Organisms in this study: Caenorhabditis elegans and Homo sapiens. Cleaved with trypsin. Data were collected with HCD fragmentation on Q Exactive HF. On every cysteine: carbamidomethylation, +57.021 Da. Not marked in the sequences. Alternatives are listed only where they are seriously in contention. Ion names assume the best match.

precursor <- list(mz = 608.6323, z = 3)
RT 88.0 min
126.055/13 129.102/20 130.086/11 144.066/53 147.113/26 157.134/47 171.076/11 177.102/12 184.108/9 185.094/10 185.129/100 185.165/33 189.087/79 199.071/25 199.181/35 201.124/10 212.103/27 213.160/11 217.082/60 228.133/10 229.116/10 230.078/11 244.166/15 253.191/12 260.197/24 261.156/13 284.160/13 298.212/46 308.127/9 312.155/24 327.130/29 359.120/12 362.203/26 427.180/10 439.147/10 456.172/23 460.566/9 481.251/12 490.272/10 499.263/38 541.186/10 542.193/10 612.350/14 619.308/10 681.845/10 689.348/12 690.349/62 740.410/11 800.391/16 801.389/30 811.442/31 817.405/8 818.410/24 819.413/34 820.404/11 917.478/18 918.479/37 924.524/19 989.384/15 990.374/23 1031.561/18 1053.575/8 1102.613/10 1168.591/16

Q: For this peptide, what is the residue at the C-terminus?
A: Lysine (K).

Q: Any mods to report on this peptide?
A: Nope.

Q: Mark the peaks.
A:
147.113 y1
261.156 y2
362.203 y3
499.263 y4
612.350 y5
740.410 y6
811.442 y7
924.524 y8
1053.575 y9
1168.591 y10
690.349 y12(2+)
217.082 b2
129.102 y1-18
130.086 y1-17
481.251 y4-18
199.071 b2-18
312.155 b3-18
427.180 b4-18
189.087 a2
327.130 internal-DPN
359.120 internal-NDE
456.172 internal-PNDE

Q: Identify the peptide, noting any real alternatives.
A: DTLDPNDELAQIHTNK
Chance of being right: 99%
Other possibilities: nothing close